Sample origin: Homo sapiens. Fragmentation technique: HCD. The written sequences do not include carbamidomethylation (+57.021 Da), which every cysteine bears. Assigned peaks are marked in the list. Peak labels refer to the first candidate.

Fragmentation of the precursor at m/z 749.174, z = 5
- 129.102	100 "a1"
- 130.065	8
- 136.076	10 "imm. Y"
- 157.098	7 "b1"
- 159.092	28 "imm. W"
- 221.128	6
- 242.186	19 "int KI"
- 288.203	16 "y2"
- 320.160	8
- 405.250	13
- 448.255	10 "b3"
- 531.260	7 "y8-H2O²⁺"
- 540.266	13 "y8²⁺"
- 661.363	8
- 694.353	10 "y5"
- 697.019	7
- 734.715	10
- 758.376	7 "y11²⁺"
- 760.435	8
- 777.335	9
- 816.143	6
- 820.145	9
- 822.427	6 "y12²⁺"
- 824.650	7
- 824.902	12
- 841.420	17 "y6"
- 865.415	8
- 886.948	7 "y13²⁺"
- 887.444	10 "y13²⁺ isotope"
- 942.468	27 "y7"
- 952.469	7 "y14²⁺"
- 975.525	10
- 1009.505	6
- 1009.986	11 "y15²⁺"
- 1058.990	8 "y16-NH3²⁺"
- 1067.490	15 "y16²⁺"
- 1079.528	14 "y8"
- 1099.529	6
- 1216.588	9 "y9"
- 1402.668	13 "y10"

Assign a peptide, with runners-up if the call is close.
[Carbamyl]-LKYPIEHGIITNWDDMEKIWHHTFYNELR
Certainty: 99%
Other contenders: none in contention

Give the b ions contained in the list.
b1 and b3.

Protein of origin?
Actin, alpha skeletal muscle (ACTA1, P68133), residues 69 to 97 (shared; other genes: 1).

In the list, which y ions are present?
y2, y5, y6, y7, y8, y9, y10, y11, y12, y13, y14, y15 and y16.